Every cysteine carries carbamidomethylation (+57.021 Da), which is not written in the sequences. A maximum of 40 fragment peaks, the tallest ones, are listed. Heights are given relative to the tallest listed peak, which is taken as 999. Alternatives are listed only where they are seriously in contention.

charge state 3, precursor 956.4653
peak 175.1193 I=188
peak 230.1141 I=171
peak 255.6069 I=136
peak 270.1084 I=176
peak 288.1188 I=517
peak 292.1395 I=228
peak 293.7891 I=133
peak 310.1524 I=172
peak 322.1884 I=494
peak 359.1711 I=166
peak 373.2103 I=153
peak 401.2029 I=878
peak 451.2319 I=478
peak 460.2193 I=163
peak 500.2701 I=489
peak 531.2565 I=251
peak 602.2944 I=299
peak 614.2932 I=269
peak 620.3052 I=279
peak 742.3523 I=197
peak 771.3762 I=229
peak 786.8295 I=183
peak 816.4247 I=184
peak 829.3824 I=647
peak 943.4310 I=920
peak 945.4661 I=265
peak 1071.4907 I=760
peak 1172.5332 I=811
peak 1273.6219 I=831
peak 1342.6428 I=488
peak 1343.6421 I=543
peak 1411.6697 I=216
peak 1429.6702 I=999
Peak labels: 175.12 y1, 322.19 y2, 451.23 y3, 614.29 y4, 742.35 y5, 829.38 y6, 943.43 y7, 1071.49 y8, 1172.53 y9, 1342.64 y11, 1429.67 y12, 620.31 b6, 1411.67 y12-H2O, 602.29 b6-H2O, 945.47 b9-H2O, 230.11 internal TQ, 1343.64 y11 isotope
Top candidate: ASFTNVIETQFTVSGLTQNSQYEFR (very high, 99%)
Mods: none
Molecular formula: C127H191N33O43
Calculated mass: 2866.3774 Da
Error: -1.1 ppm
Intensity explained: 62%
Bond coverage: 12 of 24
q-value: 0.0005

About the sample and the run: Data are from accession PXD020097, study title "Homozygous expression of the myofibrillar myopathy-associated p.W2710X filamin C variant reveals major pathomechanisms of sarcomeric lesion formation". The biological material was derived from Mus musculus. Conditions of this sample: material: soleus muscle fiber sarcoplasm, laser-microdissected; extract: tryptic digest. Digestion was done with trypsin. Instrument used: Q Exactive.